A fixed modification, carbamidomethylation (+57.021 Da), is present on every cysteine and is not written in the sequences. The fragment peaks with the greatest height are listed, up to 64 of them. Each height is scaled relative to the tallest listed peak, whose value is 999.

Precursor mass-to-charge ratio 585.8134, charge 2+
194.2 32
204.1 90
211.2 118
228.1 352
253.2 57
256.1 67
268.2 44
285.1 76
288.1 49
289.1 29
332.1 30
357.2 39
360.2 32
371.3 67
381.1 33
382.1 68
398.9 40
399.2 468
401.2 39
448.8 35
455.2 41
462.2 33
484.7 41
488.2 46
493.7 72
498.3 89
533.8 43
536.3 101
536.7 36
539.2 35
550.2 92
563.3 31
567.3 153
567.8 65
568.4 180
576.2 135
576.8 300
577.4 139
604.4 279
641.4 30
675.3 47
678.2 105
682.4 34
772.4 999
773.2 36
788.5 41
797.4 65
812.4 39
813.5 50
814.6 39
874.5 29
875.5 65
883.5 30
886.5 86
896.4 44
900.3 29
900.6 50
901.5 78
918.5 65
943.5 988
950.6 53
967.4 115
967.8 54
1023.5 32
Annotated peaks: [(204.1, "y2+ +GK"), (360.2, "y4+ +GV"), (604.4, "y6+ +PF"), (675.3, "y7+ +A"), (772.4, "y8+ +P"), (886.5, "y9+ +N"), (943.5, "y10+ +G"), (536.3, "y11++ +Q"), (228.1, "b2+ +VQ"), (399.2, "b4+ +GN"), (567.3, "b6+ +PA"), (967.4, "b10+"), (211.2, "b2-NH3+"), (268.2, "b3-NH3+"), (381.1, "b4-H2O+"), (382.1, "b4-NH3+"), (550.2, "b6-NH3+"), (950.6, "b10-NH3+"), (576.8, "precursor-H2O++")]
Proposed peptides:
1. VQGNPAPFGVGK - 99%
PTMs: none
Explained intensity: 64%
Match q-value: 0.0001
Protein: SUI1 domain-containing protein (AB1Y20_000443, A0AB34K853)
Neutral mass: 1169.612 Da

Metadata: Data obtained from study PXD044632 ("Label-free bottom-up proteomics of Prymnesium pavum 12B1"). The sample derives from Prymnesium parvum. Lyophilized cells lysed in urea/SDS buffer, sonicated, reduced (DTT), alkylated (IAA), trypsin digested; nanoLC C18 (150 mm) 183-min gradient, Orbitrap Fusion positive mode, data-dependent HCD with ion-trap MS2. Sample details: strain: 12B1; material: lyophilized cell pellet; extract: tryptic peptides (urea/SDS lysate). For digestion, trypsin was used. Precursors were fragmented using CID; instrument: Orbitrap Fusion. Fragment masses are of low resolution, good to about 0.5 m/z.